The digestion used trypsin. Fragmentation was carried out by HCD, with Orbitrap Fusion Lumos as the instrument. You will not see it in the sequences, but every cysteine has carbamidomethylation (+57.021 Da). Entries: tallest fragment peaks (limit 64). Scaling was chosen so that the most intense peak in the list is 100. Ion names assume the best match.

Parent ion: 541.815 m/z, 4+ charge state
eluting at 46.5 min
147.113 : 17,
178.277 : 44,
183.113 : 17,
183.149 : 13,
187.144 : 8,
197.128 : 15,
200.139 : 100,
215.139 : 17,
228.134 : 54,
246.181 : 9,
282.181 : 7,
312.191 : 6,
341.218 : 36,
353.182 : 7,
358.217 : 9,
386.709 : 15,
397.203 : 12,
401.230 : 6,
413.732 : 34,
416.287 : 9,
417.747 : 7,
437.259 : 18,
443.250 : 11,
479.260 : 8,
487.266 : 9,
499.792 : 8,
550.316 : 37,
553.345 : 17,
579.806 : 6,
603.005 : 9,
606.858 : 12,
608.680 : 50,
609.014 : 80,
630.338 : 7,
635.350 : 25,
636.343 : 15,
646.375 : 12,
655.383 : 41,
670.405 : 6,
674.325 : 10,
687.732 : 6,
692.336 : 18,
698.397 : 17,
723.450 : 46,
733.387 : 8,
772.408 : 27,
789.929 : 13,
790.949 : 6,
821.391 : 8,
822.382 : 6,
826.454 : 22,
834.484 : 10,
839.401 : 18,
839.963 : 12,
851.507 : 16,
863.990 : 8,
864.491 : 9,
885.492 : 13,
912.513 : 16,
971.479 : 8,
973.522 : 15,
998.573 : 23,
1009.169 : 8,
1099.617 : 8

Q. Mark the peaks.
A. y1 (147.113), a2 (200.139), b2 (228.134), y2 (246.181), b3 (341.218), internal PFR (401.230), y4 (416.287), y8-17^2 (417.747), y9^2 (499.792), y5 (553.345), y16^3 (608.680), y16^3 13C (609.014), y17^3 (646.375), internal PFRPSI (698.397), y7 (723.450), y8-17 (834.484), y8 (851.507), y15^2 (863.990), y15^2 13C (864.491), y16^2 (912.513), y9 (998.573)

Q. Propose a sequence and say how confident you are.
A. NLIPFRPSIQFQGLHGLVK
Certainty: confident, 99%

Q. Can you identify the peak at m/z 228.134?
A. The ion b2 gives the peak at m/z 228.134; it corresponds to the first 2 residues (NL), charge 1+.

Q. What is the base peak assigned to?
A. m/z 200.139 = a2; the first 2 residues (NL), charge 1+, minus CO.